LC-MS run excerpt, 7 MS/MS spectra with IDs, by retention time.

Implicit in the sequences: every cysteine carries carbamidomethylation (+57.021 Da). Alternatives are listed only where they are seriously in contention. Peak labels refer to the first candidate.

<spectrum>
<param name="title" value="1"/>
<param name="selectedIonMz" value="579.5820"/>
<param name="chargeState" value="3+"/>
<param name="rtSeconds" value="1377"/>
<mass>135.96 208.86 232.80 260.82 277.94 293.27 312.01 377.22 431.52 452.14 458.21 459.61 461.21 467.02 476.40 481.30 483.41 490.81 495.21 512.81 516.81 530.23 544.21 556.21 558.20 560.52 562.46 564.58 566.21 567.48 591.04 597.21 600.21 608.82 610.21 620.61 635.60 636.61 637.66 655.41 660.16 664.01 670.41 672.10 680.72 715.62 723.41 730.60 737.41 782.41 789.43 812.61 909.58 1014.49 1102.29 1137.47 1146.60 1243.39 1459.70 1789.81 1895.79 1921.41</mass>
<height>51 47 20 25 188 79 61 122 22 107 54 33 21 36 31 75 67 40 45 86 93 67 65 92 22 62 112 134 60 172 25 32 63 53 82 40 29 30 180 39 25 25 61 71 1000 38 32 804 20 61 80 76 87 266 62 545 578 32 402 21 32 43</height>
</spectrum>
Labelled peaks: 608.82 [y12++], 1459.70 [y15 +VSG], 730.60 [y15++], 277.94 [b2 +YN], 377.22 [y3 or b3], 564.58 [y11-H2O++ or y11-NH3++], 637.66 [y13++ or b13++], 680.72 [y14++ or b14++]
Top candidate: YNVSGAQHGTSGNSSDR [90%]
Matched intensity: 41%
Backbone bonds with an ion: 2 of 16
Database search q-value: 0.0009
Protein match: Ketose-bisphosphate aldolase family protein (dnm_063300, A0A975GQU4)
Protein's organism: Desulfonema magnum

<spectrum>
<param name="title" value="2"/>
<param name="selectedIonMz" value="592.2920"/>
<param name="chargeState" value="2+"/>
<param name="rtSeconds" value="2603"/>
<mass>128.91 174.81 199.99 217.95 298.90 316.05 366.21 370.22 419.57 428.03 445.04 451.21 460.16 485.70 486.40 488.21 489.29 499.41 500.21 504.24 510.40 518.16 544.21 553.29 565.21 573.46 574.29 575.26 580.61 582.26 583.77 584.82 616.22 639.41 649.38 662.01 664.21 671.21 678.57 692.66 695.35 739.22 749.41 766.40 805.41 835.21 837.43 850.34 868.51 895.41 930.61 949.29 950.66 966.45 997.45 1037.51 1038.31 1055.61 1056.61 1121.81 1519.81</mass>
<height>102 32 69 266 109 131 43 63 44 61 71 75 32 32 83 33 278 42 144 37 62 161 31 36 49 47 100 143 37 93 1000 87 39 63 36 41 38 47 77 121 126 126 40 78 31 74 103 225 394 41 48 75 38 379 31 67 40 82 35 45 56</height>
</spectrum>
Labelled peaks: 489.29 [y5], 370.22 [y7++ +HL], 868.51 [y8 +E], 997.45 [y9 +E], 499.41 [y9++], 316.05 [b2 +WE], 582.26 [b4 +EH], 695.35 [b5 +L], 766.40 [b6 +A], 837.43 [b7 +A], 966.45 [b8 +E], 1037.51 [b9 +A], 565.21 [b4-NH3], 583.77 [precursor-H2O++]
Top candidate: WEEHLAAEAK [99%]
Matched intensity: 46%
Backbone bonds with an ion: 9 of 9
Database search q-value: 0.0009
Protein match: DUF4242 (dnm_073450, A0A975BTC4)
Protein's organism: Desulfonema magnum

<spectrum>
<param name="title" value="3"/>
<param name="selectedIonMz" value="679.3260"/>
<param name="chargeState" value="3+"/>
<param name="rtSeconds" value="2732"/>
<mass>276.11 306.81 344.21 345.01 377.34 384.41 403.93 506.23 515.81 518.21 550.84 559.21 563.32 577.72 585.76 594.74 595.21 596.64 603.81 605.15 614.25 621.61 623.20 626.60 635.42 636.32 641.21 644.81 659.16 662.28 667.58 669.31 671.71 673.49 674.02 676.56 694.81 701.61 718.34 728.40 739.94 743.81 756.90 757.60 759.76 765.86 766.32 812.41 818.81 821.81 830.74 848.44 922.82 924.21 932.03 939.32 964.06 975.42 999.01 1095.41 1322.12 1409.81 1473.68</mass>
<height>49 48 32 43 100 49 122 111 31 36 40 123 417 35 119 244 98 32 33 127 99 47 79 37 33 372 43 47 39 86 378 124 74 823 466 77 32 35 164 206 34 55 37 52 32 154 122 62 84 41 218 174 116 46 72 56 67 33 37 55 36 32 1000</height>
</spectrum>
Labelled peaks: 276.11 [y2 +TR], 377.34 [y3 +T], 506.23 [y4 +E], 563.32 [y5 +G], 848.44 [y8 +GDL], 718.34 [y14++], 818.81 [y16++ +VT], 559.21 [b12++], 594.74 [b13++ +A], 1473.68 [b16 +GDL], 765.86 [b17++ +G], 830.74 [b18++ +E], 585.76 [b13-H2O++], 614.25 [b14-H2O++], 728.40 [b16-H2O++], 756.90 [b17-H2O++], 922.82 [b20-H2O++ or b20-NH3++], 673.49 [precursor-H2O+++]
Top candidate: SAGGQVTDKTGDAGDLGETTR [99%]
Matched intensity: 55%
Backbone bonds with an ion: 8 of 20
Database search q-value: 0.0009
Protein match: Electron transfer flavoprotein (dnm_006980, A0A975BGC6)
Protein's organism: Desulfonema magnum

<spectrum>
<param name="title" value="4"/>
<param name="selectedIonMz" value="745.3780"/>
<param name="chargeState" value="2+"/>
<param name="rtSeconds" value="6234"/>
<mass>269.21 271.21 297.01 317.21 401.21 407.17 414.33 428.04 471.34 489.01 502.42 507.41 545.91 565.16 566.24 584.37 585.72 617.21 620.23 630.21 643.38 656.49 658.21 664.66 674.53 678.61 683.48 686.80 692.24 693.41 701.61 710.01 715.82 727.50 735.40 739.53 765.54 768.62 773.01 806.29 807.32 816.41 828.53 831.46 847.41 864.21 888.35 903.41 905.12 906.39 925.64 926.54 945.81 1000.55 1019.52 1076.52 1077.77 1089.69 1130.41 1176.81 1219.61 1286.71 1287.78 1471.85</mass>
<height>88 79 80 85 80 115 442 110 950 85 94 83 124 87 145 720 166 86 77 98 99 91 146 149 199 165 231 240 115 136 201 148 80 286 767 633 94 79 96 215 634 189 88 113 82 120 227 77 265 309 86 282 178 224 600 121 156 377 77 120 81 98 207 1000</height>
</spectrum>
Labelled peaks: 317.21 [y3 +LGK], 414.33 [y4 +P], 471.34 [y5 +G], 584.37 [y6 +I], 683.48 [y7 +V], 926.54 [y9 +QD], 1089.69 [y10 +Y], 401.21 [b4], 692.24 [b6 +YQ], 807.32 [b7 +D], 906.39 [b8 +V], 1019.52 [b9 +I], 1076.52 [b10 +G], 1286.71 [b12 +PL], 888.35 [b8-H2O]
Top candidate: VGDEYQDVIGPLGK [99%]
Matched intensity: 39%
Backbone bonds with an ion: 9 of 13
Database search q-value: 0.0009
Protein match: Oxidoreductase domain-containing protein (dnm_073740, A0A975BTD4)
Protein's organism: Desulfonema magnum

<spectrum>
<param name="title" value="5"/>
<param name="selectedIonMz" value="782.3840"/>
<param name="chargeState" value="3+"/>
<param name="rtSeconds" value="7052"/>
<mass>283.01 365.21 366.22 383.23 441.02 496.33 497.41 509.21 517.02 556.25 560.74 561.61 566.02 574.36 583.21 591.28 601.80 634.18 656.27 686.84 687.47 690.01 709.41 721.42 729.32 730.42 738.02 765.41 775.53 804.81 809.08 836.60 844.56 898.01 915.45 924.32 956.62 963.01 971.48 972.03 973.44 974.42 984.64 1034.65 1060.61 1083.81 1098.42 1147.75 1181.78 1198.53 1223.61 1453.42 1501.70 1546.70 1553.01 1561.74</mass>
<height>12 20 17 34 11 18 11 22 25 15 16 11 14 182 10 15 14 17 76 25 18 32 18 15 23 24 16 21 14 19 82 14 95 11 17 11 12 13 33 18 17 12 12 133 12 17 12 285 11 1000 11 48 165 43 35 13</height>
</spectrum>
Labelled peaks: 517.02 [y5], 729.32 [y7 +PD], 844.56 [y8 +D], 1198.53 [y11 +PQE], 656.27 [y12++ +L], 383.23 [b3 +ILR], 1034.65 [b8], 1147.75 [b9 +L], 574.36 [b9++], 686.84 [b11++ +PQ], 1501.70 [b12 +E], 809.08 [b13++ +D], 971.48 [b16++ +PDI]
Top candidate: ILREPDFYLPQEDPDIEAGK [90%]
Matched intensity: 75%
Backbone bonds with an ion: 8 of 19
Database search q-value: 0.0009
Protein match: CO-methylating acetyl-CoA synthase (cdhC, A0A975BGZ4)
Protein's organism: Desulfonema magnum

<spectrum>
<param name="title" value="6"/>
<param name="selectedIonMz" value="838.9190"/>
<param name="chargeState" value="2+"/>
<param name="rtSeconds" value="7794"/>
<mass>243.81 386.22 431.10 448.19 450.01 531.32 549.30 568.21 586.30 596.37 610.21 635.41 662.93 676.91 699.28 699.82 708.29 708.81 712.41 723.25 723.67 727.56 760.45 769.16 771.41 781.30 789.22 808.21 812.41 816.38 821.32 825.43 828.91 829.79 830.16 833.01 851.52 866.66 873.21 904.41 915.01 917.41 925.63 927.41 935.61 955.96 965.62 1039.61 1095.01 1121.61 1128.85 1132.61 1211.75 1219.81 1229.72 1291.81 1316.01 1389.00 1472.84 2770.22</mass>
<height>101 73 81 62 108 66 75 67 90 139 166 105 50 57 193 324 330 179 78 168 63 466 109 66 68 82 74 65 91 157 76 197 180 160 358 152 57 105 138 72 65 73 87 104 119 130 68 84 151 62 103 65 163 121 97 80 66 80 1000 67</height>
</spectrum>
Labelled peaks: 448.19 [y3 +WGW], 549.30 [y4 +T], 825.43 [y6 +YL], 1291.81 [y10], 386.22 [b4], 586.30 [b6 +SI], 723.25 [b7 +H], 1128.85 [b10 +EYL], 1229.72 [b11 +T], 708.29 [b12++ +W], 1472.84 [b13 +G], 531.32 [y4-H2O], 568.21 [b6-H2O], 1211.75 [b11-H2O], 699.82 [b12-H2O++ or b12-NH3++], 830.16 [precursor-H2O++]
Top candidate: KAADSIHEYLTWGW [98%]
Matched intensity: 40%
Backbone bonds with an ion: 8 of 13
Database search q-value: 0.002
Protein match: Glutamate synthase (NADPH), homotetrameric (dnm_073720, A0A975BU42)
Protein's organism: Desulfonema magnum

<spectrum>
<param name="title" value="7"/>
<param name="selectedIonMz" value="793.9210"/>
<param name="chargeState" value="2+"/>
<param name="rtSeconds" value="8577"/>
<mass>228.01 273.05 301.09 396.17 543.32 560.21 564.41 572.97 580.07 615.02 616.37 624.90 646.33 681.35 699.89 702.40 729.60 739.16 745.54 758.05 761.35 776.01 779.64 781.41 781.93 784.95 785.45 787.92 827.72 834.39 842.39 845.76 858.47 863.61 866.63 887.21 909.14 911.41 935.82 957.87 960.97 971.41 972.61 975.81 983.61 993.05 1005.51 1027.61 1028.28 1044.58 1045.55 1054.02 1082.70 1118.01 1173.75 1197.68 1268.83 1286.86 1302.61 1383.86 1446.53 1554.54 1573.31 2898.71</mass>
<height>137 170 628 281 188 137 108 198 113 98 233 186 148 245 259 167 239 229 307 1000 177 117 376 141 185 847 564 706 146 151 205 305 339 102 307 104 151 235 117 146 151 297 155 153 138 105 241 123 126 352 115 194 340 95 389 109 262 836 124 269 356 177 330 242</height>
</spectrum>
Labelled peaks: 616.37 [y6], 745.54 [y7 +E], 858.47 [y8 +I], 1044.58 [y9 +W], 1173.75 [y10 +E], 1286.86 [y11 +I], 301.09 [b2 +HY], 543.32 [b4 +IE], 729.60 [b5 +W], 842.39 [b6 +I], 971.41 [b7 +E], 1197.68 [b9 +II], 1268.83 [b10 +A], 1383.86 [b11 +D], 1027.61 [y9-NH3], 396.17 [b3-H2O], 273.05 [a2], 784.95 [precursor-H2O++], 1045.55 [y9 M+1]
Top candidate: HYIEWIEIIADGK [99%]
Matched intensity: 38%
Backbone bonds with an ion: 9 of 12
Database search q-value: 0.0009
Protein match: Desulfoferrodoxin (dfx, A0A975BW55)
Protein's organism: Desulfonema magnum

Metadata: The sample originates from Desulfonema magnum str. Montpellier. Sample conditions: material: cells; medium: 4-hydroxybenzoate; extract: whole-cell lysate, in-solution tryptic digest (shotgun). Cleavage enzyme: trypsin. Spectra from Bruker Daltonics amaZon series. Fragment masses are of low resolution, good to about 0.5 m/z.